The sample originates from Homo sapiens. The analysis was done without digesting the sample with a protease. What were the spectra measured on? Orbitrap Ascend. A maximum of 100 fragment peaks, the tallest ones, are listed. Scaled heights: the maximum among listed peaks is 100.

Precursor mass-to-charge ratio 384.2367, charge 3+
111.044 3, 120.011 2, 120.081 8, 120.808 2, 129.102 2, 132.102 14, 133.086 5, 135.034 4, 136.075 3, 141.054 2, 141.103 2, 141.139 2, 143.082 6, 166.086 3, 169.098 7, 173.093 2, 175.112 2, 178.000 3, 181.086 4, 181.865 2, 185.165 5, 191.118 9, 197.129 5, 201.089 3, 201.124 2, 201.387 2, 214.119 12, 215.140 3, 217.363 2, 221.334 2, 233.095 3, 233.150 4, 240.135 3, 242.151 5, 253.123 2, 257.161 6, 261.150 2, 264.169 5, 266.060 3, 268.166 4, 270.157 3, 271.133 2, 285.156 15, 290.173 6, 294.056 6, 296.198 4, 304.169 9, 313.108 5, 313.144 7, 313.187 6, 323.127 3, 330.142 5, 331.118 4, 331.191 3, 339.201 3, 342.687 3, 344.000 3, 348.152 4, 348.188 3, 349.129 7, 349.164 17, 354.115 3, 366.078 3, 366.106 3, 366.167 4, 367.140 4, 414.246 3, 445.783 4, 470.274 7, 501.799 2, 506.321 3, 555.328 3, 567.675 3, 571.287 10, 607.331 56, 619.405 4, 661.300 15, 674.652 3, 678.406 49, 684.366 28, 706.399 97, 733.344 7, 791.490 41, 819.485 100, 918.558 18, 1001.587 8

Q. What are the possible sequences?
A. AEIRHVLVTL
Confidence: 0.99
Alternative assignments: none close

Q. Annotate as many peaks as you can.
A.
819.485: b(7)+
706.399: b(6)+
607.331: b(5)+
678.406: a(6)+
791.490: a(7)+
918.558: b(8)+
132.102: y(1)+
304.169: b(5)++
1001.587: b(9)-H2O+
470.274: b(4)+
233.150: y(2)+
215.140: y(2)-H2O+
201.089: b(2)+
506.321: int(IRHV)
201.124: int(VT)
173.093: a(2)+